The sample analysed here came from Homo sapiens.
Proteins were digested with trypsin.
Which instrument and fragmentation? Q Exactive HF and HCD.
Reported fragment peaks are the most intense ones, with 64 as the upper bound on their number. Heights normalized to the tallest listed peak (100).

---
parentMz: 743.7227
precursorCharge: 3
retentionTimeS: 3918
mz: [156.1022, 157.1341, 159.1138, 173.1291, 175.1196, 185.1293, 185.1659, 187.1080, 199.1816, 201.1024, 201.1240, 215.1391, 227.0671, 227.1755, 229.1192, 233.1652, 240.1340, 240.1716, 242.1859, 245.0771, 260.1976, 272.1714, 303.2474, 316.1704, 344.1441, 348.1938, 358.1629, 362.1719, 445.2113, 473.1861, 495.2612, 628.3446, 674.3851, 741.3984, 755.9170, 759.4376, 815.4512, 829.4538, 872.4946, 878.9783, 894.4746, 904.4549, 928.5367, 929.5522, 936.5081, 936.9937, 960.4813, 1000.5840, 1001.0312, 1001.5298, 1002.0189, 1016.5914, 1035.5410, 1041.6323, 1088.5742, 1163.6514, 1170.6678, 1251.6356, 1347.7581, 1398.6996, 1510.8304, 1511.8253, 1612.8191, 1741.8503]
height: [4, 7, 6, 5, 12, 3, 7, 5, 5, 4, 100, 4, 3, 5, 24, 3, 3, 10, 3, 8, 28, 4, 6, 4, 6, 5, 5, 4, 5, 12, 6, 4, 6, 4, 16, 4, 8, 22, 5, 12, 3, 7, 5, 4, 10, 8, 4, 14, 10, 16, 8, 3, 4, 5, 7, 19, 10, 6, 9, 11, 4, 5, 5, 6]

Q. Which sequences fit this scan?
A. DIEDVFYK[Propionyl]YGAIRDIDLK
Probability correct: 90%

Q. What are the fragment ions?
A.
* 201.1240 = a2
* 260.1976 = y2
* 229.1192 = b2
* 829.4538 = y13++
* 1163.6514 = y10
* 755.9170 = y12++
* 1001.5298 = y16++ isotope
* 1000.5840 = y9
* 878.9783 = y14++
* 473.1861 = b4
* 1001.0312 = y16++
* 936.5081 = y15++
* 1347.7581 = y11
* 245.0771 = int. ED
* 157.1341 = int. AI-CO
* 674.3851 = y11++
* 495.2612 = int. FYK[Propionyl]
* 344.1441 = int. EDV
* 1741.8503 = b14
* 1511.8253 = y12 isotope
* 348.1938 = int. YK[Propionyl]
* 358.1629 = b3
* 362.1719 = int. DVF
* 1510.8304 = y12
* 759.4376 = y6
* 227.0671 = int. ED-H2O
* 242.1859 = y2-H2O
* 185.1293 = int. AI

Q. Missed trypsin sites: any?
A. 1 missed: after R13.